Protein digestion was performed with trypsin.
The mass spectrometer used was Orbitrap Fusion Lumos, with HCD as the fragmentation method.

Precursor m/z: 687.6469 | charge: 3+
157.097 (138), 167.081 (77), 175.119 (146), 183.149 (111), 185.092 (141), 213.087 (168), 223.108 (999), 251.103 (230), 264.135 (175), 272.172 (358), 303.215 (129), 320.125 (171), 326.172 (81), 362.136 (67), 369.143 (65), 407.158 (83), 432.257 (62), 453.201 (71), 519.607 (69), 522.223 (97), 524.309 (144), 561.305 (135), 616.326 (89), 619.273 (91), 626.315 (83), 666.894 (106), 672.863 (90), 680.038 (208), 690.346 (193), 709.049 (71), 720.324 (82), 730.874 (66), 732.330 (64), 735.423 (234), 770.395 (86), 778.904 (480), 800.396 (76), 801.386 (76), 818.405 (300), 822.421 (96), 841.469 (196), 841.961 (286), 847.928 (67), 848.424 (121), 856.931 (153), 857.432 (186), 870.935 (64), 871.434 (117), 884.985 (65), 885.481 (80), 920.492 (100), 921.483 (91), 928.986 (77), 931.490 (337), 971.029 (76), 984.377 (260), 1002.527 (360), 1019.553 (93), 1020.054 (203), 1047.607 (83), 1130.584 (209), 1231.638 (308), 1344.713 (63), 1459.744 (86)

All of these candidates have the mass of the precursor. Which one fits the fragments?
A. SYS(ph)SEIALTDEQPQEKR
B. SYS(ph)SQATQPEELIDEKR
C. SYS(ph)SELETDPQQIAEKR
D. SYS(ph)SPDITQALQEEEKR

The answer is D.

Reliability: 0.90
Could also be: SYSS(ph)PDITQALQEEEKR 0.10
Fragment annotation for the leading candidate:
223.108: a(2)
778.904: y(13)^2+
1002.527: y(8)
931.490: y(7)
1231.638: y(10)
818.405: y(6)
251.103: b(2)
1130.584: y(9)
690.346: y(5)
857.432: y(15)-H3PO4^2+ isotope
320.125: b(3)-H3PO4
213.087: internal PD
856.931: y(15)-H3PO4^2+
175.119: y(1)
185.092: internal SP
157.097: internal SP-CO
561.305: y(4)
303.215: y(2)
822.421: y(14)^2+
672.863: y(11)^2+
616.326: y(10)^2+
770.395: y(13)-NH3^2+
1459.744: y(12)
407.158: b(4)-H3PO4
626.315: internal PDITQA
326.172: internal PDI
167.081: internal SP-H2O
801.386: y(6)-NH3
800.396: y(6)-H2O
732.330: b(7)-H3PO4
1344.713: y(11)
432.257: y(3)